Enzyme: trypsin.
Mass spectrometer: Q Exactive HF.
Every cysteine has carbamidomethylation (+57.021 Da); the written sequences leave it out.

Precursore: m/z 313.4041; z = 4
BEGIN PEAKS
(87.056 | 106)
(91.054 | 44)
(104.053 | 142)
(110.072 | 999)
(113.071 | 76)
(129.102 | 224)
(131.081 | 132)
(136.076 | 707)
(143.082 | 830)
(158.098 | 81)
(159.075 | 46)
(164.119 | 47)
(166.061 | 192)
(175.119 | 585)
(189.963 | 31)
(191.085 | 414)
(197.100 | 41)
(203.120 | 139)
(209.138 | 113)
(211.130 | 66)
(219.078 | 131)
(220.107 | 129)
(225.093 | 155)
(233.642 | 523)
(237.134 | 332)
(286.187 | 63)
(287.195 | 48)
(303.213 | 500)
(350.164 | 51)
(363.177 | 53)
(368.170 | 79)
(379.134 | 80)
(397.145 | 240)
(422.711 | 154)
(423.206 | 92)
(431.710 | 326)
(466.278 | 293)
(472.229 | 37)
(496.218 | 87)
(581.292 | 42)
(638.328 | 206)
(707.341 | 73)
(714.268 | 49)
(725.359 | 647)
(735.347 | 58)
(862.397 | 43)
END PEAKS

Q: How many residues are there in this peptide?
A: Its length is 11 residues.

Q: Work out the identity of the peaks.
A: y1 = 175.119; y2 = 303.213; y3 = 466.278; y3++ = 233.642; y5 = 638.328; y6 = 725.359; y6++ = 363.177; y7++ = 431.710; b2 = 159.075; y2-NH3 = 286.187; y6-H2O = 707.341; y7-H2O++ = 422.711; y7-NH3++ = 423.206; a2 = 131.081; SM-CO internal = 191.085; VH-CO internal = 209.138; SM internal = 219.078; VH internal = 237.134; HSGD internal = 397.145; M immonium = 104.053; H immonium = 110.072; Y immonium = 136.076

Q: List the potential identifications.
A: ASMVHSGDYKR - confident

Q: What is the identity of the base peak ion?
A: m/z 110.072 is assigned as H immonium, that is, the immonium ion of histidine.

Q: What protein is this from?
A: Large ribosomal subunit protein bL35 (rpmI, P66278), residues 47 to 57.